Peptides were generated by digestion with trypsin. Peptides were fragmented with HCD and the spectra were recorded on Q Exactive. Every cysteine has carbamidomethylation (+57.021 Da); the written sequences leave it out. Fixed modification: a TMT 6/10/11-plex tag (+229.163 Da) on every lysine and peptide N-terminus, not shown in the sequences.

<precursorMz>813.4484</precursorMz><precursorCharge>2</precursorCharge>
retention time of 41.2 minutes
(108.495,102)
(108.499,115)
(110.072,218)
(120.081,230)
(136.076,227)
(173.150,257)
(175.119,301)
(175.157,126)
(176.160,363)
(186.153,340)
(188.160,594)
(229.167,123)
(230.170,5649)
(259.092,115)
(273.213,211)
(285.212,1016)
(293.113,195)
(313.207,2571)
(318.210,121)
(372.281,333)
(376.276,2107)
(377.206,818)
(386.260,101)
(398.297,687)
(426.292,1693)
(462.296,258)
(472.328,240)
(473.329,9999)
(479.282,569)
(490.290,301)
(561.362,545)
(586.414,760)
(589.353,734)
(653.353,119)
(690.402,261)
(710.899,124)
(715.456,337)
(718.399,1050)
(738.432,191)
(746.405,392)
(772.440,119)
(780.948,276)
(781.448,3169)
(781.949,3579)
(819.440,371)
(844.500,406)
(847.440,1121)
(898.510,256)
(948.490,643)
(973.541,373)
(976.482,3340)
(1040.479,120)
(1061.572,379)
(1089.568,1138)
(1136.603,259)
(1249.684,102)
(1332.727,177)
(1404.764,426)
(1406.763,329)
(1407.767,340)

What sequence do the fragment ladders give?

Neutral precursor mass: 1624.882 Da, from m/z 813.4484 at charge 2+.

y ladder, read from the C-terminal end, beginning with water plus a proton (19.018):
y1 376.276: +357.258 = K(+229.16)
y2 473.329: +97.053 = P
y3 586.414: +113.085 = L/I
y4 715.456: +129.042 = E
y5 844.500: +129.044 = E
y6 973.541: +129.041 = E
y7 1136.603: +163.062 = Y
y8 1249.684: +113.081 = L/I
Gap between the last y ion and the whole peptide (MH+): 376.21 = M(+15.99) with the terminal +229.16

Take a proton (1.007) as the start and read the b series from the N-terminus:
b1 377.206: +376.199 = M(+15.99) with the terminal +229.16
b2 490.290: +113.084 = L/I
b3 653.353: +163.063 = Y
b? 1040.479: +387.126 = a gap, left open
Remainder from the last b ion to MH+ minus water: 567.40 = a gap, left open

So the match is M[Oxidation]LYEEEIPK, and its mass works out to 1624.879 Da. The steps do not tell L from I, so the letters chosen there are not shown by the ladders.

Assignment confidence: very strong
Assignments: 376.276: y1, 473.329: y2, 586.414: y3, 715.456: y4, 844.500: y5, 973.541: y6, 1136.603: y7, 1249.684: y8, 377.206: b1, 490.290: b2, 653.353: b3, 1040.479: b6, 426.292: b2-CH4SO, 589.353: b3-CH4SO, 718.399: b4-CH4SO, 847.440: b5-CH4SO, 976.482: b6-CH4SO, 1089.568: b7-CH4SO, 462.296: a2, 781.448: prec-CH4SO++, 136.076: imm Y, 230.170: cleaved tag, 781.949: prec-CH4SO++ M+1